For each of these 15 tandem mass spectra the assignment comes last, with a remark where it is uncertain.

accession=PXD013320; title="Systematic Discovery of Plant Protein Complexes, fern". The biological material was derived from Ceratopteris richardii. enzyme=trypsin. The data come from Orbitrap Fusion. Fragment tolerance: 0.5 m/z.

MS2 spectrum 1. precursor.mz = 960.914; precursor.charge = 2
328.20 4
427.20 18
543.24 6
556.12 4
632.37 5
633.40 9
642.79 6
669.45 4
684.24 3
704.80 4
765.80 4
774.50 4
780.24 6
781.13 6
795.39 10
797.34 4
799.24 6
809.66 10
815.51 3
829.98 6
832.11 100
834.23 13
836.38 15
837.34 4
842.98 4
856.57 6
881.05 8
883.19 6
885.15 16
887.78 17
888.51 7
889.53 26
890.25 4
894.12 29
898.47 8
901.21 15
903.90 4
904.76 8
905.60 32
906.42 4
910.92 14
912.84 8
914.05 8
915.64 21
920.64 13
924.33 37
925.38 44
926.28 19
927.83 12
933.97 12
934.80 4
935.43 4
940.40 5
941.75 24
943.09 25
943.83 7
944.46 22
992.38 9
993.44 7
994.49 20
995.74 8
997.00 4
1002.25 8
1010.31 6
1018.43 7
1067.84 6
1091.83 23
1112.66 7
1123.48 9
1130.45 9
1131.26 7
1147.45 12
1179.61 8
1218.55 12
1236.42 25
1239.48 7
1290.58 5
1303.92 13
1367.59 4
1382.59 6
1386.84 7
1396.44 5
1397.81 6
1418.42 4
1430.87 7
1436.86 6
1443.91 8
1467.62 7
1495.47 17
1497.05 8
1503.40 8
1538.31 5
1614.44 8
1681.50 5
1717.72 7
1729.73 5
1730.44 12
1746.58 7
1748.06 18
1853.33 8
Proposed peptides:
1) EEPAEEGGQTGGFENVDR (very strong)
Backbone bonds with an ion: 11 of 17; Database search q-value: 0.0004
Peak annotations: 328.20 is a3, 427.20 is b4, 556.12 is b5, 632.37 is y5, 799.24 is b8, 832.11 is y16^2, 836.38 is y7, 837.34 is y7 isotope, 994.49 is y9, 1010.31 is b10-H2O, 1179.61 is y11, 1218.55 is y12-H2O, 1236.42 is y12, 1418.42 is b14, 1729.73 is b17-NH3, 1746.58 is b17

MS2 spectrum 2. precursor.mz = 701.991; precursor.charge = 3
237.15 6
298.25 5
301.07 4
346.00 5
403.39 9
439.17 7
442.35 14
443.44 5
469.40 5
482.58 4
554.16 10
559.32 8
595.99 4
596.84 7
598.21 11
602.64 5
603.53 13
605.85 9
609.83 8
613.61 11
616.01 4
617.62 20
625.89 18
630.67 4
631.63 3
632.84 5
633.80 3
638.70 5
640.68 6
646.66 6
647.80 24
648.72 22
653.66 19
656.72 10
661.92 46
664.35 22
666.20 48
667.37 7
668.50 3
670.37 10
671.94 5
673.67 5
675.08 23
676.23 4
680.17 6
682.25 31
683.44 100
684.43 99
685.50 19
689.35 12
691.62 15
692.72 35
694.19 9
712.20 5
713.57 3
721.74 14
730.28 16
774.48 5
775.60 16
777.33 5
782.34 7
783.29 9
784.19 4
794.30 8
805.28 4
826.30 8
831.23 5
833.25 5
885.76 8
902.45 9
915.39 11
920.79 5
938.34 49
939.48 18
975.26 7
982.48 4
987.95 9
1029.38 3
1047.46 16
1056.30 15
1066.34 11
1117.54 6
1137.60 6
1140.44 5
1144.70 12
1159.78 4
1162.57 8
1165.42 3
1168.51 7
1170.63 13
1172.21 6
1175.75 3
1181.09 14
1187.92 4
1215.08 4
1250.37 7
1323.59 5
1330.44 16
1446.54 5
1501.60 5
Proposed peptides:
1) DISEAEHPGEHQQEVAAEK (very strong)
Backbone bonds with an ion: 9 of 18; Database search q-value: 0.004
Peak annotations: 554.16 is y15^3, 613.61 is y11^2, 653.66 is b18^3 or y12-NH3^2, 656.72 is b12-H2O^2, 661.92 is y12^2, 666.20 is b12^2, 730.28 is y13^2 or b13^2, 774.48 is y7, 782.34 is b7, 794.30 is b14^2, 902.45 is y8, 915.39 is b17^2, 938.34 is y17^2, 1047.46 is b10-H2O, 1168.51 is y10, 1330.44 is b12

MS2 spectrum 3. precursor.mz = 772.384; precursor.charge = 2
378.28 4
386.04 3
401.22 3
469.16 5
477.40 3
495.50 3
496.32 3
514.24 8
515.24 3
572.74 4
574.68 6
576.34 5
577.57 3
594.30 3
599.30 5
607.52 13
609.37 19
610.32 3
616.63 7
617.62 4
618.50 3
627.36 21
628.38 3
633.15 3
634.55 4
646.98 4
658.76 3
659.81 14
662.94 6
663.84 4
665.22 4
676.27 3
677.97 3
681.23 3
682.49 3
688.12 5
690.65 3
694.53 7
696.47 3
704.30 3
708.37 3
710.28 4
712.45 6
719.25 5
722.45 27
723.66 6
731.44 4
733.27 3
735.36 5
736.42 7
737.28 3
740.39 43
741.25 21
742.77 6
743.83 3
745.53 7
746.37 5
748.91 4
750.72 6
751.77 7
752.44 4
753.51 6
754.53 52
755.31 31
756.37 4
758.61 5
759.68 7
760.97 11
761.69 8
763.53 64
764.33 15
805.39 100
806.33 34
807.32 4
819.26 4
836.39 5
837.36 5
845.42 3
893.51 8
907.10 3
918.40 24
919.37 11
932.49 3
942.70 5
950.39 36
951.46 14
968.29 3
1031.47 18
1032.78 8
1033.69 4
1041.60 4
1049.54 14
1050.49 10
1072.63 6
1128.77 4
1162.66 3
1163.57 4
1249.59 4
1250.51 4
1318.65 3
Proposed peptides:
1) YMTVVGGTGDFLGAR (very strong)
Backbone bonds with an ion: 6 of 14; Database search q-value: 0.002
Peak annotations: 378.28 is b3-H2O, 576.34 is b5-H2O, 594.30 is b5, 708.37 is b7, 735.36 is y7, 763.53 is p-H2O^2, 836.39 is y8, 893.51 is y9, 932.49 is y10-H2O, 950.39 is y10, 951.46 is y10 isotope, 1031.47 is y11-H2O, 1049.54 is y11, 1050.49 is y11 isotope, 1249.59 is y13

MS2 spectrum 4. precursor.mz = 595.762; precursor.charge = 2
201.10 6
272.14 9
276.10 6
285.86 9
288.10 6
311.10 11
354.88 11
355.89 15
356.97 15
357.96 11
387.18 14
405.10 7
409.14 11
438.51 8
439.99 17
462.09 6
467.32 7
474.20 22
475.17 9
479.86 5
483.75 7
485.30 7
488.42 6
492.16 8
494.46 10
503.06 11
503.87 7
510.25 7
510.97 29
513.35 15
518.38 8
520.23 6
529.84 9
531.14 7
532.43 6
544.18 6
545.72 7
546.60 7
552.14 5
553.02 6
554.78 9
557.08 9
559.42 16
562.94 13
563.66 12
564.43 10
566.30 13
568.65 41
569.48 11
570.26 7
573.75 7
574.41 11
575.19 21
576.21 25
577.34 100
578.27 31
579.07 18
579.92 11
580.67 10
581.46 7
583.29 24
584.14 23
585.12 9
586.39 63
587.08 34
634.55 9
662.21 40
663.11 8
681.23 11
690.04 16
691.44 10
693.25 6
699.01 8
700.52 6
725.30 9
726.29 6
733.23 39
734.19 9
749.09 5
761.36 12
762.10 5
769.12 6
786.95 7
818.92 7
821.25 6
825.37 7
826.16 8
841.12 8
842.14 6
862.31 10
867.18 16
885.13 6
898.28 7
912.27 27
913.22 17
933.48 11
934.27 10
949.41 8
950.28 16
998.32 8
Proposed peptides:
1) M(+15.99)MASYVSETR (weak)
2) MM(+15.99)ASYVSETR (very weak)
Peak annotations under the best match: 276.10 is y2, 387.18 is y3-H2O, 405.10 is y3, 409.14 is a4, 474.20 is y4-H2O, 475.17 is y4-H2O isotope, 492.16 is y4, 586.39 is p-H2O^2, 681.23 is b6-H2O, 912.27 is y8, 913.22 is y8 isotope, 998.32 is b9-H2O

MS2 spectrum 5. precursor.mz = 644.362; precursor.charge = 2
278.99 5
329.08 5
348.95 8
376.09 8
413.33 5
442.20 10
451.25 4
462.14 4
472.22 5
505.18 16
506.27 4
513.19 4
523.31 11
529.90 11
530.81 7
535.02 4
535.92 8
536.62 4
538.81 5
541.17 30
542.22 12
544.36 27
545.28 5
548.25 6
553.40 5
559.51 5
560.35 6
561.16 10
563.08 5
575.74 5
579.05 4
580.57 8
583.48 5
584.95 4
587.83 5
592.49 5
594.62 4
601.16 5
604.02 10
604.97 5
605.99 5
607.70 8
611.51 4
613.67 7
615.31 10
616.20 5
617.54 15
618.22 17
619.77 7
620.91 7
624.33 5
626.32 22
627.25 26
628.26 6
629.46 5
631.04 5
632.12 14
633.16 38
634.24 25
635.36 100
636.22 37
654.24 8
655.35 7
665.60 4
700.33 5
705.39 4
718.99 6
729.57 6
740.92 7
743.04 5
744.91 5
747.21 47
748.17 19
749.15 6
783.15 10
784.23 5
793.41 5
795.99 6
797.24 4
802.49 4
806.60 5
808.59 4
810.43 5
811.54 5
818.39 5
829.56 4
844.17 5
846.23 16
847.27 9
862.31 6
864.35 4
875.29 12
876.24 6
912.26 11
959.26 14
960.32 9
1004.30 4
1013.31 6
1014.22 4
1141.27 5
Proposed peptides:
1) SLQLVLEETQK (very strong)
Backbone bonds with an ion: 8 of 10; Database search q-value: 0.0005
Peak annotations: 329.08 is b3, 376.09 is y3, 442.20 is b4, 505.18 is y4, 506.27 is y4 isotope, 541.17 is b5, 542.22 is b5 isotope, 544.36 is y9^2, 635.36 is p-H2O^2, 654.24 is b6, 747.21 is y6, 748.17 is y6 isotope, 783.15 is b7, 784.23 is b7 isotope, 846.23 is y7, 847.27 is y7 isotope, 912.26 is b8, 959.26 is y8, 960.32 is y8 isotope, 1013.31 is b9, 1014.22 is b9 isotope

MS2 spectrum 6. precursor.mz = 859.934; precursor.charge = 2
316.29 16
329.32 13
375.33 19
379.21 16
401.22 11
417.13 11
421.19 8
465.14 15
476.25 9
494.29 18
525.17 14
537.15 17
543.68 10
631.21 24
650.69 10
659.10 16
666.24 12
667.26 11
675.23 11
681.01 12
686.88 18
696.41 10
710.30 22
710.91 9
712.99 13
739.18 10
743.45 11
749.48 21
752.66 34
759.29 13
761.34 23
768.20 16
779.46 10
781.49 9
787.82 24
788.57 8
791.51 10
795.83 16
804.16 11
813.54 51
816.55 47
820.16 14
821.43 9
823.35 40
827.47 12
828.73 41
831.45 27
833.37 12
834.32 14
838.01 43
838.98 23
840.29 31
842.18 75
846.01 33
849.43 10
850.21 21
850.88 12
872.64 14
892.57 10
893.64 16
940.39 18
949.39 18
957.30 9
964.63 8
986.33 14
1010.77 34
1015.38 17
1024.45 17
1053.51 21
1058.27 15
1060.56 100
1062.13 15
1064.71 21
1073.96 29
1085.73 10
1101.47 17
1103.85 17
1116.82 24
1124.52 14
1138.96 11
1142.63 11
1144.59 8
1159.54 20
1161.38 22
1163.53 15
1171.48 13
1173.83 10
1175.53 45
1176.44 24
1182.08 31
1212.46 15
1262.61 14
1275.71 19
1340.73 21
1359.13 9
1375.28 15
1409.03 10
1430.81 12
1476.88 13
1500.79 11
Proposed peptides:
1) SLDEVDPALLETFNR (very strong)
Backbone bonds with an ion: 9 of 14; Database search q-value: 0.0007
Peak annotations: 316.29 is b3, 417.13 is a4, 537.15 is y4, 631.21 is a6, 659.10 is b6, 666.24 is y5, 779.46 is y6, 816.55 is y14^2, 827.47 is b8, 850.88 is p-H2O^2, 892.57 is y7, 940.39 is b9, 1053.51 is b10, 1060.56 is y9, 1175.53 is y10, 1176.44 is y10 isotope, 1430.81 is b13

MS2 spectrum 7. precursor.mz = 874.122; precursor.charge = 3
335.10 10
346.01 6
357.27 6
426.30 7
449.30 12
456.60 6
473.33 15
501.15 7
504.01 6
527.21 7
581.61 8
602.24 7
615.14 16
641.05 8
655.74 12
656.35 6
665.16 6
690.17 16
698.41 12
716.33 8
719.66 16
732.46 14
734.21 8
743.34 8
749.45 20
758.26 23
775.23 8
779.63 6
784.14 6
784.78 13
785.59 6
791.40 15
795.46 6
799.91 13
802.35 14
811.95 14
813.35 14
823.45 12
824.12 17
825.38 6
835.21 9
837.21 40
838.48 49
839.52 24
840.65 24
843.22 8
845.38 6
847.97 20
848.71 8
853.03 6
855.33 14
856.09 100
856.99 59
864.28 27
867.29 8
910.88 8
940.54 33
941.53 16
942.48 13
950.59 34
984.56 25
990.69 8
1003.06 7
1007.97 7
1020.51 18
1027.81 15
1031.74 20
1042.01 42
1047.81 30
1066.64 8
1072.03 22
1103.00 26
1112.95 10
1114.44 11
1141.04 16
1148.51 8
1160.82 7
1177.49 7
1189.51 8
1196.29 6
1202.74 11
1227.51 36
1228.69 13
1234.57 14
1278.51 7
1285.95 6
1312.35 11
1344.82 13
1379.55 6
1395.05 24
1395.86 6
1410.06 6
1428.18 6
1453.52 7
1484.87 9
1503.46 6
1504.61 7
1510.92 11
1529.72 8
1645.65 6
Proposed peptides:
1) GPPM(+15.99)QQPSQFLPAATLPTASKPPSR (strong)
Backbone bonds with an ion: 6 of 24; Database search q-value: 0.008
Peak annotations: 527.21 is b5, 698.41 is b13^2, 734.21 is b14^2 or b7-H2O, 825.38 is y8-H2O, 855.33 is y24^3, 940.54 is y9, 941.53 is y9 isotope, 1047.81 is y20^2, 1114.44 is b10, 1227.51 is b11, 1228.69 is b11 isotope

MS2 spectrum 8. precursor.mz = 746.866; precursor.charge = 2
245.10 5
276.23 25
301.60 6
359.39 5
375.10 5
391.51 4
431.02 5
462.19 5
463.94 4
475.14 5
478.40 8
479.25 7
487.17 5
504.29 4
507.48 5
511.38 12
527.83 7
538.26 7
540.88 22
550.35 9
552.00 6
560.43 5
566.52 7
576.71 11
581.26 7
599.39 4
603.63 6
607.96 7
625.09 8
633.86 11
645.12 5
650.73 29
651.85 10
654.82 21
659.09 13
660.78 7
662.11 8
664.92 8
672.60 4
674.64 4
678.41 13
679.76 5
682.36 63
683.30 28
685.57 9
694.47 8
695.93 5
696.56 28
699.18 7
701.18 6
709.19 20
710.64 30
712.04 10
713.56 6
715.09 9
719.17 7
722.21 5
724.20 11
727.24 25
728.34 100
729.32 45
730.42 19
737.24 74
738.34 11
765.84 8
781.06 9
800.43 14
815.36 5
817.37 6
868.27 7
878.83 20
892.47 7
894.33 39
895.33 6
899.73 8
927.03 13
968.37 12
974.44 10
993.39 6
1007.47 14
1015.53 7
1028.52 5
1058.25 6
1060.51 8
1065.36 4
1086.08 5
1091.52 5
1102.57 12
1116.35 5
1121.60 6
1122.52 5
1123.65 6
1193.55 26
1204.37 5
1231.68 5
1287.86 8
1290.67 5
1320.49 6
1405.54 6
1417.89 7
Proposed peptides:
1) TAQAGGISELSSDTR (strong)
Backbone bonds with an ion: 8 of 14; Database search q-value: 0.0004
Peak annotations: 276.23 is y2, 478.40 is y4, 504.29 is y9^2, 581.26 is b7-H2O, 599.39 is b7, 678.41 is y6, 696.56 is y14^2, 815.36 is b9, 894.33 is y8, 895.33 is y8 isotope, 1007.47 is y9, 1015.53 is b11, 1102.57 is b12, 1121.60 is y11, 1290.67 is a14

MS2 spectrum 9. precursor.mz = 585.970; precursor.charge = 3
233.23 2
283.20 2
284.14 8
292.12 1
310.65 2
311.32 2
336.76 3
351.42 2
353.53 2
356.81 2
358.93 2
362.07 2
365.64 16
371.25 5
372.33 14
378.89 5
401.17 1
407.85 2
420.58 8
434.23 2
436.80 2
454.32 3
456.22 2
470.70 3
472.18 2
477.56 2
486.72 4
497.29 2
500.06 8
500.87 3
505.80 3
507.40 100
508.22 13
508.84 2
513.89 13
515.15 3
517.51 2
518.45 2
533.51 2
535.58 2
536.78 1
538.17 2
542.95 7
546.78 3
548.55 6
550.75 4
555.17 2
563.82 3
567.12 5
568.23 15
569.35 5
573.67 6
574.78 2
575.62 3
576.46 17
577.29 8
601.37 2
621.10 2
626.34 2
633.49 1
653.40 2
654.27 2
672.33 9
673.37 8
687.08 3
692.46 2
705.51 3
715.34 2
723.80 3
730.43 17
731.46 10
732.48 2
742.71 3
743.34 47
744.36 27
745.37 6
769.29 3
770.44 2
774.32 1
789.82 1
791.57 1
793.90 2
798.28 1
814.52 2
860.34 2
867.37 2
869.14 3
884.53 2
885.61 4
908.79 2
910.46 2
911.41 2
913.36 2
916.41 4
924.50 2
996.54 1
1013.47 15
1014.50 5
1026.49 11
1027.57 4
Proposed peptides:
1) (+42.01)-MEDLPDALVQNILSR (weak)
Peak annotations: 365.64 is y6^2, 372.33 is b6^2, 507.40 is y9^2, 513.89 is b9^2, 730.43 is y6, 731.46 is y6 isotope, 743.34 is b6, 744.36 is b6 isotope, 1013.47 is y9, 1014.50 is y9 isotope, 1026.49 is b9, 1027.57 is b9 isotope

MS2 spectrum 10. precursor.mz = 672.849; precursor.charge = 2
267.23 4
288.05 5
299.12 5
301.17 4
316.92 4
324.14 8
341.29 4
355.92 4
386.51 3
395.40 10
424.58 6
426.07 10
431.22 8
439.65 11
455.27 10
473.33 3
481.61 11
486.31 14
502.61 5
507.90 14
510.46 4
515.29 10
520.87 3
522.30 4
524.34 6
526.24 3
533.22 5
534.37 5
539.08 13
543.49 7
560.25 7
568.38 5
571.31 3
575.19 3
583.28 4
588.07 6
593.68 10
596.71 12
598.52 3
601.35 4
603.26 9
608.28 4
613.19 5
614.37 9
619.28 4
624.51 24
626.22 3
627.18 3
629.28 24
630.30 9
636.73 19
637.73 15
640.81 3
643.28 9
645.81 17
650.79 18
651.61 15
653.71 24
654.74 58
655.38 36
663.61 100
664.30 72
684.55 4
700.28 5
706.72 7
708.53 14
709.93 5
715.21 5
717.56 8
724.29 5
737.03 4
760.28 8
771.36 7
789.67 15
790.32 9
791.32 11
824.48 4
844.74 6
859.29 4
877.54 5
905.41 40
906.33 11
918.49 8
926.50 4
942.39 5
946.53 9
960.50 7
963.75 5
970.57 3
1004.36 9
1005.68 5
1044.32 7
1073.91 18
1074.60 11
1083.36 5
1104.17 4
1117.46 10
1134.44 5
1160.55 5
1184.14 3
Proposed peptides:
1) QVLVDFQENPR (very strong)
Backbone bonds with an ion: 6 of 10; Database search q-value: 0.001
Peak annotations: 324.14 is b3-NH3, 341.29 is b3, 515.29 is y4, 643.28 is y5, 663.61 is p-H2O^2, 790.32 is y6, 905.41 is y7, 906.33 is y7 isotope, 942.39 is b8-NH3, 1004.36 is y8, 1117.46 is y9

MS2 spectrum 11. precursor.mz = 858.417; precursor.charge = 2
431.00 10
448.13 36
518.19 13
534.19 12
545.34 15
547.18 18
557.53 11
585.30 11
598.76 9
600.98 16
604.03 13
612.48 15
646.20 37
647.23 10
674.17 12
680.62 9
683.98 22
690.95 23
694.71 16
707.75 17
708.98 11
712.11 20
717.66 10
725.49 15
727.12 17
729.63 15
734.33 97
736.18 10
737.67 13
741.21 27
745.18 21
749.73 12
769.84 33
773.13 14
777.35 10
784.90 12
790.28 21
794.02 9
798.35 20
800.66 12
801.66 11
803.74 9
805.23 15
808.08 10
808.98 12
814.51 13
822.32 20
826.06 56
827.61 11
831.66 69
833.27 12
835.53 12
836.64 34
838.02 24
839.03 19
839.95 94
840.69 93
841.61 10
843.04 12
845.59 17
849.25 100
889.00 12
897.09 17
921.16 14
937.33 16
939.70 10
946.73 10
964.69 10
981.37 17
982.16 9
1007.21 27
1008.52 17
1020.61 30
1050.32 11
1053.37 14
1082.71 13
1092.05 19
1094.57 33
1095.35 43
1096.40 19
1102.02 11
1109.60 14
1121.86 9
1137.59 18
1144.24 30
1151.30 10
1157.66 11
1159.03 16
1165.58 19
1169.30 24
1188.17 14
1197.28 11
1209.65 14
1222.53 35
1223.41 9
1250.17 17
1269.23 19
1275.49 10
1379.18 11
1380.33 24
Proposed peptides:
1) TFSGTGASM(+15.99)DVVVSSVR (very strong)
Backbone bonds with an ion: 10 of 16; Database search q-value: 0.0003
Peak annotations: 448.13 is y4, 547.18 is y5, 604.03 is b7-H2O, 646.20 is y6, 647.23 is y6 isotope, 734.33 is y15^2, 745.18 is y7, 849.25 is p-H2O^2, 1007.21 is y9, 1094.57 is y10, 1151.30 is b12-H2O, 1165.58 is y11, 1169.30 is b12, 1222.53 is y12, 1223.41 is y12 isotope, 1380.33 is y14

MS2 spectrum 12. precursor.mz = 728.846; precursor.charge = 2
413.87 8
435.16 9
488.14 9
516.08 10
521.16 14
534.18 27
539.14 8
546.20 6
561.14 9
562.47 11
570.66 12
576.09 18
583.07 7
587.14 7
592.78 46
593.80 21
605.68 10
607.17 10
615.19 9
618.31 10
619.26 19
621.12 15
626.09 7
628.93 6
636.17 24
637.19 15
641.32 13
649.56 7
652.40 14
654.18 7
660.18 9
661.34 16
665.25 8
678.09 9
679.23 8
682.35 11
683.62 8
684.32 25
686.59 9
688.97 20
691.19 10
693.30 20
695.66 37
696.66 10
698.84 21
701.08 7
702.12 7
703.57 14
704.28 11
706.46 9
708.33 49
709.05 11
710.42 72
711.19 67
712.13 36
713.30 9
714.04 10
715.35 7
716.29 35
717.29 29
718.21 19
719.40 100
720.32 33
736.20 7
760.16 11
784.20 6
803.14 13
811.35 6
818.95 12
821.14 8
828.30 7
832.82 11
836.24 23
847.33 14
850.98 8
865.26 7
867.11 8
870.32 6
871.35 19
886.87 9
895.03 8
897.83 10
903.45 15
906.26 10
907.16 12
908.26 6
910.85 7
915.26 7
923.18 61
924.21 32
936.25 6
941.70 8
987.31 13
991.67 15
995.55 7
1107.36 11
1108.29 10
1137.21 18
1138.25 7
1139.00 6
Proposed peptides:
1) GYVDVSTVDGETSK (very strong)
Backbone bonds with an ion: 6 of 13; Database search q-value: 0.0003
Peak annotations: 435.16 is b4, 516.08 is b5-H2O, 521.16 is y5, 534.18 is b5, 621.12 is b6, 636.17 is y6, 704.28 is b7-H2O, 719.40 is p-H2O^2, 821.14 is b8, 836.24 is y8, 923.18 is y9, 924.21 is y9 isotope, 936.25 is b9, 1137.21 is y11, 1138.25 is y11 isotope

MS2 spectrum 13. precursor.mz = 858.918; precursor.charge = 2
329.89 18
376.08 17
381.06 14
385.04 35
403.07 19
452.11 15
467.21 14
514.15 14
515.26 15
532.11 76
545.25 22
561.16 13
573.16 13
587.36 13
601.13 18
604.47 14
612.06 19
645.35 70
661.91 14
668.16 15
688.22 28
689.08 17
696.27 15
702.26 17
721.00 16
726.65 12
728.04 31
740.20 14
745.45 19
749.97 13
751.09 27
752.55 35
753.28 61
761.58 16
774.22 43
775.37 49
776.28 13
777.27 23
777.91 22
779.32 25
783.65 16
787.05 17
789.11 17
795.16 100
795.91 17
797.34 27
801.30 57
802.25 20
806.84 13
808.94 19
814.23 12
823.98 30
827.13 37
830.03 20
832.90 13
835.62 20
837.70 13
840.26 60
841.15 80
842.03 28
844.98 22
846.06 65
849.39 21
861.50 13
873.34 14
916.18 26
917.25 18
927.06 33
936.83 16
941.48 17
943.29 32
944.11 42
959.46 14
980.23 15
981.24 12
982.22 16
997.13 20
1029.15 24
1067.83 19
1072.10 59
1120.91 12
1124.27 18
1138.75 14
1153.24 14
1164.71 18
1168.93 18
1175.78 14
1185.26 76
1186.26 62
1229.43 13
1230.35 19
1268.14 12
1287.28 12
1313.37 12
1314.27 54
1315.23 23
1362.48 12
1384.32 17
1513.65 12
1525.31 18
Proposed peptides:
1) (+42.01)-TADSAAELAAELEQQK (very strong)
Backbone bonds with an ion: 8 of 15; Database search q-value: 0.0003
Peak annotations: 329.89 is b3, 385.04 is y3-H2O, 403.07 is y3, 514.15 is y4-H2O, 532.11 is y4, 645.35 is y5, 688.22 is b7, 774.22 is y6, 801.30 is b8, 802.25 is b8 isotope, 916.18 is y8, 917.25 is y8 isotope, 943.29 is b10, 1072.10 is b11, 1185.26 is b12, 1186.26 is b12 isotope, 1229.43 is y11, 1314.27 is b13, 1315.23 is b13 isotope

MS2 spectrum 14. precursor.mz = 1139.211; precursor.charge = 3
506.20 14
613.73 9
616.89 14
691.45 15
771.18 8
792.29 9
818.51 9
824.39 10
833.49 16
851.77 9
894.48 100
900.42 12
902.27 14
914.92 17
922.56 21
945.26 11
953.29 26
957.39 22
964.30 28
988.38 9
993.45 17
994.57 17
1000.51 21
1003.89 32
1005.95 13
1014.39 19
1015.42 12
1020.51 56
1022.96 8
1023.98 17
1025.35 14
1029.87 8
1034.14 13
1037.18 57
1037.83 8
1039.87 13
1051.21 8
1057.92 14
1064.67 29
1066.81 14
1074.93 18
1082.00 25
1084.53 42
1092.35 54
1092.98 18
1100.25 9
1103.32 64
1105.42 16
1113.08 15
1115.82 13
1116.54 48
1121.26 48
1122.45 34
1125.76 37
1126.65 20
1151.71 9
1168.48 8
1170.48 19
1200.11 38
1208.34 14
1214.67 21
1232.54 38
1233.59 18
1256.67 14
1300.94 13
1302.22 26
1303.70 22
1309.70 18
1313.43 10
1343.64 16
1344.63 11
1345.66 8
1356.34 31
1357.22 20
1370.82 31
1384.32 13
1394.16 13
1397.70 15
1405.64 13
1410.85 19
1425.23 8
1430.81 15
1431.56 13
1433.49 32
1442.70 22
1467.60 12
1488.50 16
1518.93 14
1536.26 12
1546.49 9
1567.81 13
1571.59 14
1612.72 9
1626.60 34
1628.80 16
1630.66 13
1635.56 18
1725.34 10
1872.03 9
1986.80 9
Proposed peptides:
1) RFDIVNGVVDVESPTPGSNEAPATGNTNATEEK (very strong)
Backbone bonds with an ion: 16 of 32; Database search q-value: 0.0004
Peak annotations: 506.20 is y4, 616.89 is y12^2, 691.45 is y6, 792.29 is y7, 894.48 is y18^2, 945.26 is y19^2, 993.45 is y20^2, 1000.51 is b9, 1037.18 is y21^2, 1064.67 is y10, 1092.35 is b21^2, 1115.82 is b10, 1214.67 is b11, 1232.54 is y12, 1233.59 is y12 isotope, 1303.70 is y13, 1343.64 is b12, 1344.63 is b12 isotope, 1430.81 is b13, 1442.70 is y29^2, 1626.60 is b32-H2O^2, 1628.80 is b15, 1630.66 is y32^2, 1635.56 is b32^2

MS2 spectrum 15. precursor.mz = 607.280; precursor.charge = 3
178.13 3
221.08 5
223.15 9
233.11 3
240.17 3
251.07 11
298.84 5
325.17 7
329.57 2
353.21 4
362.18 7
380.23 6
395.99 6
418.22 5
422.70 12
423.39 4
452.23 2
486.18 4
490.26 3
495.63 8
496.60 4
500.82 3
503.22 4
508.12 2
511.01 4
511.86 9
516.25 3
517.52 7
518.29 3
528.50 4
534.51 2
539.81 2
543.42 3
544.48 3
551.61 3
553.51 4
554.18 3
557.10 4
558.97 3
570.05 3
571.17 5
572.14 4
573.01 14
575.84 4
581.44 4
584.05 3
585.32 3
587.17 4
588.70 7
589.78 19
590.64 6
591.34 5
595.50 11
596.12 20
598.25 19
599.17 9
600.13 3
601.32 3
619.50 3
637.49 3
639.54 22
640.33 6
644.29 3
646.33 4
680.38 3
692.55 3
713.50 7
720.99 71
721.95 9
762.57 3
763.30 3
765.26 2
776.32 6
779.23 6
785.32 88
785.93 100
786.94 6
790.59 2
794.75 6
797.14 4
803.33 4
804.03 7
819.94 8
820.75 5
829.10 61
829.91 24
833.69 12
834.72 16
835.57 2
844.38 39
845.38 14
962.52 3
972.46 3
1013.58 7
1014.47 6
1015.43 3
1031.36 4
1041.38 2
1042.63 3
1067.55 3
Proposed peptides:
1) YSEYATDAEKEDLSAK (very strong)
Backbone bonds with an ion: 5 of 15; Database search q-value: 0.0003
Peak annotations: 223.15 is a2, 251.07 is b2, 380.23 is b3, 418.22 is y4, 596.12 is b5-H2O, 639.54 is y12^2, 720.99 is y13^2, 785.32 is y14^2, 819.94 is y15-H2O^2, 829.10 is y15^2